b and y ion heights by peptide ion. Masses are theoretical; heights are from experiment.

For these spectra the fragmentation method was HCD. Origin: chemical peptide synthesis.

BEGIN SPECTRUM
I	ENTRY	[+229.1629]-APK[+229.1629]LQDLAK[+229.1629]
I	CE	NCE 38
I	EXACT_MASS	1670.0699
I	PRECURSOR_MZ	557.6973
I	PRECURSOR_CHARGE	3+
301.2073 = 709 b1
376.2757 = 330 y1
378.2626 = 150 b3++
398.2601 = 20 b2
434.8047 = 130 b4++
447.3128 = 270 y2
498.8340 = 170 b5++
556.3474 = 999 b6++
560.3969 = 519 y3
612.8895 = 120 b7++
637.4158 = 20 y7++
648.4080 = 100 b8++
675.4238 = 160 y4
685.9422 = 769 y8++
755.5180 = 10 b3
803.4824 = 80 y5
916.5665 = 70 y6
1111.6876 = 30 b6
END SPECTRUM

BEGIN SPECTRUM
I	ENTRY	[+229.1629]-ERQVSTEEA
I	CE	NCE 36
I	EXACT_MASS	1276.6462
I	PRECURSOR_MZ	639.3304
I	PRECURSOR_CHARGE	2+
219.0975 = 60 y2
359.2128 = 70 b1
371.7241 = 80 b4++
415.2401 = 150 b5++
465.7639 = 190 b6++
515.3139 = 90 b2
530.2852 = 949 b7++
594.8065 = 999 b8++
643.3725 = 30 b3
742.4409 = 60 b4
829.4730 = 70 b5
919.4479 = 40 y8
930.5206 = 50 b6
1059.5632 = 130 b7
END SPECTRUM

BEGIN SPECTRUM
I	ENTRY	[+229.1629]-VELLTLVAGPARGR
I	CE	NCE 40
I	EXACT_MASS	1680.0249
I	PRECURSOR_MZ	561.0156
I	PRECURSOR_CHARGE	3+
175.1190 = 150 y1
232.1404 = 130 y2
278.6693 = 130 y5++
307.1801 = 170 y6++
329.2386 = 190 b1
342.6986 = 170 y7++
388.2415 = 30 y3
392.2328 = 170 y8++
448.7749 = 90 y9++
458.2812 = 619 b2
459.2786 = 120 y4
499.2987 = 90 y10++
555.8408 = 60 y11++
556.3314 = 190 y5
571.3653 = 999 b3
612.3828 = 120 y12++
613.3528 = 320 y6
676.9041 = 130 y13++
684.4493 = 639 b4
725.4532 = 30 b12++
753.9639 = 60 b13++
783.4584 = 220 y8
785.4970 = 909 b5
896.5425 = 90 y9
898.5811 = 220 b6
997.5901 = 120 y10
1068.6866 = 30 b8
1110.6742 = 40 y11
1352.8009 = 10 y13
END SPECTRUM